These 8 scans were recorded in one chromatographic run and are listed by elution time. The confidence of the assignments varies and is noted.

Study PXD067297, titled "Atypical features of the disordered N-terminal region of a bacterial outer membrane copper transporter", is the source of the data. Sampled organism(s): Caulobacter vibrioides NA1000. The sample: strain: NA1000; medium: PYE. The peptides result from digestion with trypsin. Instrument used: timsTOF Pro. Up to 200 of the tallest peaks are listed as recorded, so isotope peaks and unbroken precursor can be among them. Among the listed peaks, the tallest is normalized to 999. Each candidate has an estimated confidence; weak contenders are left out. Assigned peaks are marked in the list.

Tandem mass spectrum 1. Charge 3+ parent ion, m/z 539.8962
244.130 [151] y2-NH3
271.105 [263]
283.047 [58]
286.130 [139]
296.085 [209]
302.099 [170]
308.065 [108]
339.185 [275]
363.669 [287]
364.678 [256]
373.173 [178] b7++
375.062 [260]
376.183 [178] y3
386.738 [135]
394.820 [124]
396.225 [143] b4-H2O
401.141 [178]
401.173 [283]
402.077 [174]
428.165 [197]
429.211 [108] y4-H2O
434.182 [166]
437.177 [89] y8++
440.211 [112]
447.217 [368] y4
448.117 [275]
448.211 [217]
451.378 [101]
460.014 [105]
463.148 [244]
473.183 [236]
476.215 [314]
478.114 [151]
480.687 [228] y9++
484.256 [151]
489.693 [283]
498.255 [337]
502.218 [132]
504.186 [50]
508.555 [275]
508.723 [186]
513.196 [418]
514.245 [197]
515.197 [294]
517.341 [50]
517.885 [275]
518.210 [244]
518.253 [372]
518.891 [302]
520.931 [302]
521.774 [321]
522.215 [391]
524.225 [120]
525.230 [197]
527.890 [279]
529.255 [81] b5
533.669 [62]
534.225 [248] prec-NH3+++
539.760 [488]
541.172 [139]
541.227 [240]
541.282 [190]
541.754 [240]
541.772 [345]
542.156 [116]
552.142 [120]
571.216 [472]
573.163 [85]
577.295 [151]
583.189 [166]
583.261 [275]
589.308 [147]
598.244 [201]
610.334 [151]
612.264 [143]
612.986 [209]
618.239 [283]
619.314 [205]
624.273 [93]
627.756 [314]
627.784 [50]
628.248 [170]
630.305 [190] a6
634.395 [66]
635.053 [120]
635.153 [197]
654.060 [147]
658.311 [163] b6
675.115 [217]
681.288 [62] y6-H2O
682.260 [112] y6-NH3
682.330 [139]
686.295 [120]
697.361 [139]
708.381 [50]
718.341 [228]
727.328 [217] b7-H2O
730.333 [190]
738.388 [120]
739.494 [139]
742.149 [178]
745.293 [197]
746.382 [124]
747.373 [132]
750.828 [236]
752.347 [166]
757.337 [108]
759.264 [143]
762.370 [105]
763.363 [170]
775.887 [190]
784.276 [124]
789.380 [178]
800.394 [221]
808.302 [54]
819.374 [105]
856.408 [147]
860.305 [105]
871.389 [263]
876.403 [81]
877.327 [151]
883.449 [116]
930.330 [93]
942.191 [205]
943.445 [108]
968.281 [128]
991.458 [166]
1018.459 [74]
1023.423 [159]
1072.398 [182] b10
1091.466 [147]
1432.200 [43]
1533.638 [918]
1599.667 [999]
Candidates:
- DGLKDESSSEVADNK, carrying an aluminium ion in place of three protons (+23.958 Da) at an undetermined site, 0.35
Measured neutral mass: 1616.667 Da

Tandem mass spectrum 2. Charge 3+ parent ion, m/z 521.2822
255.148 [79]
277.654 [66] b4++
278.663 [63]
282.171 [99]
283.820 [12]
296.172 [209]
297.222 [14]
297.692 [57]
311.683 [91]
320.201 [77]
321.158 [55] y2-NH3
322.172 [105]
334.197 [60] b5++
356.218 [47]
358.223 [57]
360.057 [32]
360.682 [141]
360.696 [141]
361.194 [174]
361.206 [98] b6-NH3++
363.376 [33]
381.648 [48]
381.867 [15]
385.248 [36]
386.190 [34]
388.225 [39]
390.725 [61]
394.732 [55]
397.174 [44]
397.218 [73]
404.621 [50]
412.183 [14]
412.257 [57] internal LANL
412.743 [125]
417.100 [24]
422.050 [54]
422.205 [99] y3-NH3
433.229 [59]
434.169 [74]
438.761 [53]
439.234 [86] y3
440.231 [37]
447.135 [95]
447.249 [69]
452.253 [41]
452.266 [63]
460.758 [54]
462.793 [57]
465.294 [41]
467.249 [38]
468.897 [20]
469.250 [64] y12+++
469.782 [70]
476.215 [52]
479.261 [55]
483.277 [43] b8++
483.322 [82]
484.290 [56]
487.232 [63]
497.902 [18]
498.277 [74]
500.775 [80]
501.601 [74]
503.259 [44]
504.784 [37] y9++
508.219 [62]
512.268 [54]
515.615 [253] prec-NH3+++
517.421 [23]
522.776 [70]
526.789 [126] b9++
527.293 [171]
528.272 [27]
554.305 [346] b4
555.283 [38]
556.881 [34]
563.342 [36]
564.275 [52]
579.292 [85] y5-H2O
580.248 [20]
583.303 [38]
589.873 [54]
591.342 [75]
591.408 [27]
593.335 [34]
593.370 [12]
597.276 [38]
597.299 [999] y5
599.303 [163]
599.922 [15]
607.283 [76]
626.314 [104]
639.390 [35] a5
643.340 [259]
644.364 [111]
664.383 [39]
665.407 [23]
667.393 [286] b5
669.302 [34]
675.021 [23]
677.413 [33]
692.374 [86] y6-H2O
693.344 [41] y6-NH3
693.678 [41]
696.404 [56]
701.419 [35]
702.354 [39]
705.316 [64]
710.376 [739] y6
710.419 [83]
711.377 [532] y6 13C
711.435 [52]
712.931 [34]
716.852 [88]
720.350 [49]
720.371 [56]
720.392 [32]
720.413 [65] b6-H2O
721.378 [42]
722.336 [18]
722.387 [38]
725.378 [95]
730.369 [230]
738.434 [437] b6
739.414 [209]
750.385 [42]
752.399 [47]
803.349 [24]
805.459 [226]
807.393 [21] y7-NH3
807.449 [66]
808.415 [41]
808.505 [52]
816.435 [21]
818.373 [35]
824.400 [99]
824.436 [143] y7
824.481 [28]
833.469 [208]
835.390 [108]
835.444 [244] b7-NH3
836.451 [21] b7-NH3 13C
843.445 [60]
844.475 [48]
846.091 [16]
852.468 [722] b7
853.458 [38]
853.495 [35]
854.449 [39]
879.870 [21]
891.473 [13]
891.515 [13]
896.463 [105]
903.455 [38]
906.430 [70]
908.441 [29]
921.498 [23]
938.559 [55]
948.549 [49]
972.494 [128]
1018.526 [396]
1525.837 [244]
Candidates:
- RPK[Carbamidomethyl]DLANLSATYR, 0.35
Measured neutral mass: 1560.825 Da

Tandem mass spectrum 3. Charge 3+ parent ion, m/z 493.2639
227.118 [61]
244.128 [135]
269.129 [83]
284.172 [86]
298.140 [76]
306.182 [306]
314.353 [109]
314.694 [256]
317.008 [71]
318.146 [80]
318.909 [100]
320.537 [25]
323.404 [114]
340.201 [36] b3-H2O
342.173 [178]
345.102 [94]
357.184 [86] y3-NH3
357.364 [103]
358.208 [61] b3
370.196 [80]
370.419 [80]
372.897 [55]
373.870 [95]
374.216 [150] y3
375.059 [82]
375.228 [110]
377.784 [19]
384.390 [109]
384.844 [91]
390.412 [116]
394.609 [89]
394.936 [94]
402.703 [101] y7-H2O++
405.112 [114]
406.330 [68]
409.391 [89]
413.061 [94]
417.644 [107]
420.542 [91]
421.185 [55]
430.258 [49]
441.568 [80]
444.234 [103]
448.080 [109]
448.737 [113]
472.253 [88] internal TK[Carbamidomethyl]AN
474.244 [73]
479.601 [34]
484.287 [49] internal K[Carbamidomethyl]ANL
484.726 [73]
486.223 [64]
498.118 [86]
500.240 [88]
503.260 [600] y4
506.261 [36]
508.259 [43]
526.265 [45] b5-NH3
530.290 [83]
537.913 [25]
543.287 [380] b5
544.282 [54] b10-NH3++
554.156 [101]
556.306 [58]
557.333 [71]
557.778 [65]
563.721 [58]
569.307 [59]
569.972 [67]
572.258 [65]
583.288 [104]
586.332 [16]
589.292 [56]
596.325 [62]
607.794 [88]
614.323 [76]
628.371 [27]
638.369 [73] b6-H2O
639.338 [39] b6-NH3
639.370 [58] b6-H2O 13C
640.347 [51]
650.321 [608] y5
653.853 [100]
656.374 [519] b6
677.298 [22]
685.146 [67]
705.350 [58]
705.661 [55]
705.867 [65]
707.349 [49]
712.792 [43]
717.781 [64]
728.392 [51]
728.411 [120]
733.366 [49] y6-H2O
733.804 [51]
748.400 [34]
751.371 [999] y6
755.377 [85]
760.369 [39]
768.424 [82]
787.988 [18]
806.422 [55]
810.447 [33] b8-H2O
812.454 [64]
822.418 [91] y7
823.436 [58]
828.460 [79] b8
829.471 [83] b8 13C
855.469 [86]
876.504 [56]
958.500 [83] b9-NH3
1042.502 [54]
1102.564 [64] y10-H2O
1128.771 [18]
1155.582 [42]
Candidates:
- ATK[Carbamidomethyl]ANLATFEAQR, 0.60
- [Carbamidomethyl]-ATKANLATFEAQR, 0.10
Localization is not certain.
Measured neutral mass: 1476.770 Da

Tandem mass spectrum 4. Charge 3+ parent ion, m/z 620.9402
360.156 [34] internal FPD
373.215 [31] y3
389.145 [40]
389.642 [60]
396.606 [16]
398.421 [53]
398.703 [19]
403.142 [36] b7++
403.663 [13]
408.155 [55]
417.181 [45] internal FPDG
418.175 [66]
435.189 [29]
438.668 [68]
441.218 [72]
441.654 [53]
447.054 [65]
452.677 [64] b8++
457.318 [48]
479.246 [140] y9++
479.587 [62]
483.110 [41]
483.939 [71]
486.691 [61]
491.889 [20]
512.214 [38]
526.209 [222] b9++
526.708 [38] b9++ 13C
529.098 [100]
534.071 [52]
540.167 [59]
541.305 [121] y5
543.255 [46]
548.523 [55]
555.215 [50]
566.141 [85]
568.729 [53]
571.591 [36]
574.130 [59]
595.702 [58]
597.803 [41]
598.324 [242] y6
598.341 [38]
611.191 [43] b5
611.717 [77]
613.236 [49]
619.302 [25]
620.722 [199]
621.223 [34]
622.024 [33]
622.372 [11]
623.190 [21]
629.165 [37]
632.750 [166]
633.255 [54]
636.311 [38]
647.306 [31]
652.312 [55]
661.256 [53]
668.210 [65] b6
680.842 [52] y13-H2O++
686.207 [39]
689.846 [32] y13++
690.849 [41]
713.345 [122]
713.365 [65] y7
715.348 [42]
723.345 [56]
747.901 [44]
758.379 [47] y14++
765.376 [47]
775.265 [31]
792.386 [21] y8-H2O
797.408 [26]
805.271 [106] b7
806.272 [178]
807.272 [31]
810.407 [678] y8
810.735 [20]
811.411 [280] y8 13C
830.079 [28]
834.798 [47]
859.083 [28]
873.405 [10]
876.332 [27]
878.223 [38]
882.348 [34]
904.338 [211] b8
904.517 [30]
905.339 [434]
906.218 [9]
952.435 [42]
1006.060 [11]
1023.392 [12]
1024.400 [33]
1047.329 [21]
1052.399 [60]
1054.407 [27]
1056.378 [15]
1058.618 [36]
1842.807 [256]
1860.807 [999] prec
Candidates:
- C[Pyro-carbamidomethyl]DSHQGHVFPDGPAPTR, 0.70
Measured neutral mass: 1859.799 Da

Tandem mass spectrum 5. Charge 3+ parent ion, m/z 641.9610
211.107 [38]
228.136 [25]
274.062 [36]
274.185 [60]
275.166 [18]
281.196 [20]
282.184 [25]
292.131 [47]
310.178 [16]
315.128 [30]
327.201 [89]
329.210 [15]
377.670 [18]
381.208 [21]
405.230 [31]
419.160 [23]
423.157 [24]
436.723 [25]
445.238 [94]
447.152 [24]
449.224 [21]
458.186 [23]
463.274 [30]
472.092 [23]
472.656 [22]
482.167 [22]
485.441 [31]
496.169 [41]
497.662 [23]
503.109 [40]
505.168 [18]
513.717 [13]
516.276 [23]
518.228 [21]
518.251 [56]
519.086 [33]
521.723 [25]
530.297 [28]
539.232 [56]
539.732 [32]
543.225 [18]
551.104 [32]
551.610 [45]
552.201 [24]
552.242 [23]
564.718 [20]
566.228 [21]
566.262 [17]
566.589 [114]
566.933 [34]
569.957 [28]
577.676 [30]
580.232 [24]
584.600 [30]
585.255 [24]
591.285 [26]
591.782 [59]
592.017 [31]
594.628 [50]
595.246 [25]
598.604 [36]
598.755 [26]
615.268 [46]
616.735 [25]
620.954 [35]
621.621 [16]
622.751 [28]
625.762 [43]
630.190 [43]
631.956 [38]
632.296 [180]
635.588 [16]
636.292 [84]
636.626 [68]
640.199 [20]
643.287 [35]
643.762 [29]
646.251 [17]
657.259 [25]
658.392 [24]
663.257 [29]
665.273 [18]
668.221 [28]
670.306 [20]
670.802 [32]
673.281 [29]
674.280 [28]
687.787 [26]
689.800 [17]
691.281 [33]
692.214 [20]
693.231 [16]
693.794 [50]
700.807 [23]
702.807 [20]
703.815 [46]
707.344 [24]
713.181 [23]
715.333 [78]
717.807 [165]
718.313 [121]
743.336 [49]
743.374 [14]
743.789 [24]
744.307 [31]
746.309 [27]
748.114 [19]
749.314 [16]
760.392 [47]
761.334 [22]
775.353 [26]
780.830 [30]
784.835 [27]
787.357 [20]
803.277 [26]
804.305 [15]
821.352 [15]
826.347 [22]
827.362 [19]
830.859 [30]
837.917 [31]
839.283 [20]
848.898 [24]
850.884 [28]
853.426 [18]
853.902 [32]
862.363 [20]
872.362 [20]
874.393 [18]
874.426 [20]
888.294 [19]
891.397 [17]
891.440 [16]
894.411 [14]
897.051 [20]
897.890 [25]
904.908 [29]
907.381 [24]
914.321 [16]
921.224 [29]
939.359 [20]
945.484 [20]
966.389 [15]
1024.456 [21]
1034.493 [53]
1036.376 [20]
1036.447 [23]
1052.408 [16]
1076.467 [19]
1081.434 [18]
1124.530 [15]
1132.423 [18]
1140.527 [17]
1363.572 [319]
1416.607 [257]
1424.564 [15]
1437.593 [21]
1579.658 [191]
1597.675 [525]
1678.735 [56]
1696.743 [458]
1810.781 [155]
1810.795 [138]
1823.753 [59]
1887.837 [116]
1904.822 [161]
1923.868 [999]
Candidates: unassigned
Measured neutral mass: 1922.861 Da

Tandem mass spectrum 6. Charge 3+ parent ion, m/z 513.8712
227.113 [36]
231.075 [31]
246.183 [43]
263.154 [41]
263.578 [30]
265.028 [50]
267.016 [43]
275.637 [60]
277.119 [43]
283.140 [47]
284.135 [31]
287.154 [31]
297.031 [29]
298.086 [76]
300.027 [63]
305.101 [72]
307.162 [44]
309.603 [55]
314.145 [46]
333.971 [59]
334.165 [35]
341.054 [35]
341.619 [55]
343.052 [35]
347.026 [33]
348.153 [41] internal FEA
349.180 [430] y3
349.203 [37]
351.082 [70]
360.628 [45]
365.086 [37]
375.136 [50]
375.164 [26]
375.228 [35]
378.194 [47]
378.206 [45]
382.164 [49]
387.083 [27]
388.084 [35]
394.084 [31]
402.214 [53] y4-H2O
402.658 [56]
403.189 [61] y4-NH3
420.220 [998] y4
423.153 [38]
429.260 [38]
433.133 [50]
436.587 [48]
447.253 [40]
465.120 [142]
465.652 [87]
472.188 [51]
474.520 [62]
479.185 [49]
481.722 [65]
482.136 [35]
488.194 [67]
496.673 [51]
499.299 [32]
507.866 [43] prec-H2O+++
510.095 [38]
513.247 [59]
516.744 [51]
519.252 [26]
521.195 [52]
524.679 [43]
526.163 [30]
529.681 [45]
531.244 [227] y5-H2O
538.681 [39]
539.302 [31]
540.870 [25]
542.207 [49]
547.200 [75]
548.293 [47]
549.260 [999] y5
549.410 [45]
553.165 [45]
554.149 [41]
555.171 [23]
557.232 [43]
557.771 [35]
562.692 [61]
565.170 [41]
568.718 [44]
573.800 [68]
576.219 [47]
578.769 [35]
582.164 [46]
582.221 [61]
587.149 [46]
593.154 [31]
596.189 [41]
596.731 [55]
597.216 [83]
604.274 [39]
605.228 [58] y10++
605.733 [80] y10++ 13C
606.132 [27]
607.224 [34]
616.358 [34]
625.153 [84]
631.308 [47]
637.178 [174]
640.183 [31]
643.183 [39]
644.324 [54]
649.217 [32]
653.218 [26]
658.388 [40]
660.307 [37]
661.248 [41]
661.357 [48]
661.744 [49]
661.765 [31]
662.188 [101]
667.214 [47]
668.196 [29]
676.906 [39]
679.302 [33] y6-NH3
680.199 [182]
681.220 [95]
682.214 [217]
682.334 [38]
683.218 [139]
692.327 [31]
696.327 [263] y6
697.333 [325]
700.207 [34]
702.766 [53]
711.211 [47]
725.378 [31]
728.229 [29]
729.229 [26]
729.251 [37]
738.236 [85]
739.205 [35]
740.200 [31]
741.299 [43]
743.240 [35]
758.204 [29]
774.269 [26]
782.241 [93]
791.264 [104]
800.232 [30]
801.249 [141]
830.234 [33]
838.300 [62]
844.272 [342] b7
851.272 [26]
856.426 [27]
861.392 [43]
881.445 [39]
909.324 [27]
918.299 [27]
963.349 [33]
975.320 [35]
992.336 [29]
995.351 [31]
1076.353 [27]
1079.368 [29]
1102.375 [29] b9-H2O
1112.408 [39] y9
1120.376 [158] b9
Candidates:
- TTQPAEYFEASSR with an iron(III) ion in place of three protons (+52.911 Da) (unlocalised), 0.90
Source protein: TonB-dependent receptor (CCNA_03023, A0A0H3CAJ6) | Residues: 550-562 | Species: Caulobacter vibrioides | Measured neutral mass: 1538.592 Da

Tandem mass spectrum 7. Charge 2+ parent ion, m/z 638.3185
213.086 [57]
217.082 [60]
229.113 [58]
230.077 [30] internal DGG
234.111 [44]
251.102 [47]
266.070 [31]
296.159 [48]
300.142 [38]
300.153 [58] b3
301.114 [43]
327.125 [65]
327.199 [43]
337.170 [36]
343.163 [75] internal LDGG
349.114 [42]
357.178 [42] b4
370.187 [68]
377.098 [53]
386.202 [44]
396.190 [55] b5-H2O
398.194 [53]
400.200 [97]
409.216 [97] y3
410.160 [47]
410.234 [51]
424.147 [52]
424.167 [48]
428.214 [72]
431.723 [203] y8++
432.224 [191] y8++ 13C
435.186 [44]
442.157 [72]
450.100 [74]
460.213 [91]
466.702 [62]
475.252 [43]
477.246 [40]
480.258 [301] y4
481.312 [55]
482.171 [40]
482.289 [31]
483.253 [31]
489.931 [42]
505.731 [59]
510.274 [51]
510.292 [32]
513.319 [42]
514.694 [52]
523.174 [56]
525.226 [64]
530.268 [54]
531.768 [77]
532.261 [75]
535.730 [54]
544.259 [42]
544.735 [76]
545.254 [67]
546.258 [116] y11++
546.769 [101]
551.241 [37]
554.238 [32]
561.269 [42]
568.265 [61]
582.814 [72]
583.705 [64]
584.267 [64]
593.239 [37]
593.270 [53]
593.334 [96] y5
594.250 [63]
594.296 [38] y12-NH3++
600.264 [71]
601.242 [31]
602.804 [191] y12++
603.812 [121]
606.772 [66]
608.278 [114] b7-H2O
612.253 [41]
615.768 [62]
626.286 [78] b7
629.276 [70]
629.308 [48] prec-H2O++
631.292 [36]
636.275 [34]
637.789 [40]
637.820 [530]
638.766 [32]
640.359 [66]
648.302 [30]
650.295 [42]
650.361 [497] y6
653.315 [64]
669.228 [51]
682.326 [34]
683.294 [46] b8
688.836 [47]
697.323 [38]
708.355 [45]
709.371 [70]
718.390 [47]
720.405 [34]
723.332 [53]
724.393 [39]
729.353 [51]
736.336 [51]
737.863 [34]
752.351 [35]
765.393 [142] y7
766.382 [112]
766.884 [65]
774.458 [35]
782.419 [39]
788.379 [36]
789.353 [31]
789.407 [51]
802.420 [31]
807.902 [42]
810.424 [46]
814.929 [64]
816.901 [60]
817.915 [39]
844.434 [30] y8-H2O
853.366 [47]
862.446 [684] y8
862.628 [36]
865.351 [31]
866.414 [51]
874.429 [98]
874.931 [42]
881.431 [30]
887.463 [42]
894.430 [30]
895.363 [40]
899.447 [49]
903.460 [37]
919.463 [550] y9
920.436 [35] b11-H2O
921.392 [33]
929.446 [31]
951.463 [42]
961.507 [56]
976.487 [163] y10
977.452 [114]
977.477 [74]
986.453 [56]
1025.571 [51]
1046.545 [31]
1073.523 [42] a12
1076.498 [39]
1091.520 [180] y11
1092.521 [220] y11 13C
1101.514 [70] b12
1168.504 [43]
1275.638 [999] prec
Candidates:
- ALDGGPDGLAAYR, 0.99
Intensity explained: 44% | Source protein: Release factor glutamine methyltransferase (prmC, Q9A9T7) | Residues: 213-225 | Species: Caulobacter vibrioides | Measured neutral mass: 1274.622 Da | Termini: one end was not made by the enzyme | Residues whose order the peaks leave open: A11-Y12

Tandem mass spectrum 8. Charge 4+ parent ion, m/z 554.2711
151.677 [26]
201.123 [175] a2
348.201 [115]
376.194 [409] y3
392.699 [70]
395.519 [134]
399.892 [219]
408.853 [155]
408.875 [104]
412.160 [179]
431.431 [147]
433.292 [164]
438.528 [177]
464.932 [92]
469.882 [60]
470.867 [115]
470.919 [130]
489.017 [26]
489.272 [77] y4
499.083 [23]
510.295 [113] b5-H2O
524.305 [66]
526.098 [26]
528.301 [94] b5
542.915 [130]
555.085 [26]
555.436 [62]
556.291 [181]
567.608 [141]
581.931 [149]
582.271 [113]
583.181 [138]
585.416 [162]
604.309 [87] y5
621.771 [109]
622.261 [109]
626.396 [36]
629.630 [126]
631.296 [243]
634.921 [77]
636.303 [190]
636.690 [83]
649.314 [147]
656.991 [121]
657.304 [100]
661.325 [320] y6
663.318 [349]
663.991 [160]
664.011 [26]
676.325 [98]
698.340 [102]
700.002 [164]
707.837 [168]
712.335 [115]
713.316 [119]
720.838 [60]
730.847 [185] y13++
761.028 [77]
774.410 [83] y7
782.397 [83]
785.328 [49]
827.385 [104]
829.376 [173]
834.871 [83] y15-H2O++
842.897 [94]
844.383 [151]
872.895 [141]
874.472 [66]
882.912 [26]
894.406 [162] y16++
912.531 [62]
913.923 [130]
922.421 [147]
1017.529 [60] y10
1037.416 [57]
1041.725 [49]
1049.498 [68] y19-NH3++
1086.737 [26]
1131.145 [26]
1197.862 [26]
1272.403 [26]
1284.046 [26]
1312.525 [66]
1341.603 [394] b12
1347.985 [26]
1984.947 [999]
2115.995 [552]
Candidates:
- VEVVTPEEYLGSVIGDLNSR with a calcium ion in place of two protons (+37.947 Da); the site is not settled, 0.90
Source protein: Elongation factor G (fusA, B8H414) | Residues: 608-627 | Species: Caulobacter vibrioides | Measured neutral mass: 2213.055 Da